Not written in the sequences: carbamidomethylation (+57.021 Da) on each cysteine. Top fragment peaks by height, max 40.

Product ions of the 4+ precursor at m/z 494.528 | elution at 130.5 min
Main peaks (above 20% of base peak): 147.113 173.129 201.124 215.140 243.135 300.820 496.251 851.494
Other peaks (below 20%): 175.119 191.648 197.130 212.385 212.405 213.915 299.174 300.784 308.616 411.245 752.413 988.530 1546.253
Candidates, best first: {"SLLEAVNFLHVNNIVHR": "90%"}
Calculated mass: 1974.0799 Da; Explained intensity: 58%; Bond coverage: 6 of 16; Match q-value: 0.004; Residues the ladder does not order: S1-L2, L3-L9, N12-I14, V15-H16
Ion assignments:
* 173.13 = a2
* 175.12 = y1
* 201.12 = b2
* 215.14 = internal LE-CO
* 243.14 = internal LE
* 411.25 = y3
* 752.41 = y6
* 851.49 = y7
* 988.53 = y8

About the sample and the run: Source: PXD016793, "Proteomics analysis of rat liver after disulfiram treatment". Organism(s): Rattus norvegicus. Sample details: strain: Sprague-Dawley; material: liver; treatment: disulfiram; dose: 100 mg/kg body weight; medium: standard diet; time: 12 weeks. Proteins were cut into peptides with trypsin. Which instrument and fragmentation? Q Exactive and HCD.